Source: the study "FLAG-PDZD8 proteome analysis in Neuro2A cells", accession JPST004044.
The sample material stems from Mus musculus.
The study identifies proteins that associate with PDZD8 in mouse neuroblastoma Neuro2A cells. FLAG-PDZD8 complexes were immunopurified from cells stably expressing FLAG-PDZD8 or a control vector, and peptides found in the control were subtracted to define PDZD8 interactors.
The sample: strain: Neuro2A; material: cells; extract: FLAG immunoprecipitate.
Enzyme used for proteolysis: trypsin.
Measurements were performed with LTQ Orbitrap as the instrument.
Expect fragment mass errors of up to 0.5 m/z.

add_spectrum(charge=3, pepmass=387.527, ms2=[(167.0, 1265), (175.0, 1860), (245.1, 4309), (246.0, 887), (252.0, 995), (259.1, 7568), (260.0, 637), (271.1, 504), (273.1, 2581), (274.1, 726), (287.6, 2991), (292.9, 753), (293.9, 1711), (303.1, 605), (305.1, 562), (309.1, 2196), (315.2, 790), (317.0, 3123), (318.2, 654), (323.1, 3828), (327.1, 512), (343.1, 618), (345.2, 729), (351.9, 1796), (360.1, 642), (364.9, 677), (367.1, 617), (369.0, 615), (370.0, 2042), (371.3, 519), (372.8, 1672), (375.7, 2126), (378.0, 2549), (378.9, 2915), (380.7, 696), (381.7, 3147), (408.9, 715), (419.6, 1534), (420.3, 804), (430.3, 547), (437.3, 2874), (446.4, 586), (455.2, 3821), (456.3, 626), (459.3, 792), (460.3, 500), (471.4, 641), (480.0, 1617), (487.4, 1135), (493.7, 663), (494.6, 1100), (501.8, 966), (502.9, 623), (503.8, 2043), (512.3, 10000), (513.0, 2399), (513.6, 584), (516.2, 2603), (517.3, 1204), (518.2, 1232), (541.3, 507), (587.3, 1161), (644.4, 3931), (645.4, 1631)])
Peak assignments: 175.0 (y1+), 345.2 (y3+), 459.3 (y4+), 516.2 (y5+), 587.3 (y6+), 644.4 (y7+), 419.6 (y8++), 455.2 (y9++), 512.3 (y10++), 252.0 (b2+), 287.6 (b5++), 351.9 (b7++), 437.3 (b9++), 493.7 (b10++), 305.1 (b3-H2O+), 259.1 (y5++ or b4++), 381.7 (p-H2O+++), 517.3 (y5+ isotope)
Rank 1: HNAH(cam)GAGNGLR [strong, 90%]
Chemical formula: C46H73N21O15; Calculated monoisotopic mass: 1159.5595 Da; Source protein: Protein phosphatase 1B (Ppm1b, P36993); Taxon: Mus musculus; Precursor neutral mass: 1159.559 Da; Order taken from the database: none